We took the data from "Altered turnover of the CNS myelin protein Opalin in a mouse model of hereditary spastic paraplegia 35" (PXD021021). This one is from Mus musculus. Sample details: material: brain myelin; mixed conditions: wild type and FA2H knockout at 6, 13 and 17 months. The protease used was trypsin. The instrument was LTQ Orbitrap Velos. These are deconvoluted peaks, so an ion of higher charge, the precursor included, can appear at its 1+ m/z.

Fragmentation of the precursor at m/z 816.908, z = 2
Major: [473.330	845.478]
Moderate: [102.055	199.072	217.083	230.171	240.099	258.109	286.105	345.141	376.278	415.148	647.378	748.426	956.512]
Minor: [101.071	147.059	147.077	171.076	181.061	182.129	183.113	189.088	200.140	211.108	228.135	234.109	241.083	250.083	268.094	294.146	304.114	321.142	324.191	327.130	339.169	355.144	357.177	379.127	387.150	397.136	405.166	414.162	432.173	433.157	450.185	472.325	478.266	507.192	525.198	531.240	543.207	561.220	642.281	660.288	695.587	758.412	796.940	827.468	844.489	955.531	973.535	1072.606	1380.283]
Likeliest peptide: ESSEQVQPTC(pam)PK(tmt)
Est. probability: 0.99
Also possible: none in contention
PTMs: propionamide on C10 and a TMT 6/10/11-plex tag on K12
Elemental formula: C65[13C]4H114N17[15N]O25S
Matched intensity: 83%
Bond coverage: 10 of 11
Protein match: Tetraspanin-2 (Tspan2, Q922J6)
Measured neutral mass: 1631.801 Da
Order taken from the database: E1-S2
Fragment matches:
| m/z | ion |
|---|---|
| 473.330 | y2 |
| 845.478 | y5 |
| 647.378 | y3 |
| 956.512 | y6-NH3 |
| 217.083 | b2 |
| 199.072 | b2-H2O |
| 258.109 | EQ internal |
| 748.426 | y4 |
| 345.141 | SEQ internal |
| 286.105 | b3-H2O |
| 230.171 | tag ion |
| 240.099 | EQ-H2O internal |
| 376.278 | y1 |
| 102.055 | a1 |
| 415.148 | b4-H2O |
| 973.535 | y6 |
| 101.071 | Q immonium |
| 432.173 | SSEQ internal |
| 189.088 | a2 |
| 304.114 | b3 |
| 955.531 | y6-H2O |
| 478.266 | y6-H2O²⁺ |
| 200.140 | QV-CO internal |
| 327.130 | SEQ-H2O internal |
| 228.135 | QV internal |
| 561.220 | b5 |
| 543.207 | b5-H2O |
| 433.157 | b4 |
| 1072.606 | y7 |
| 339.169 | EQV-H2O internal |
| 827.468 | y5-H2O |
| 642.281 | b6-H2O |
| 357.177 | EQV internal |
| 660.288 | b6 |
| 405.166 | a4 |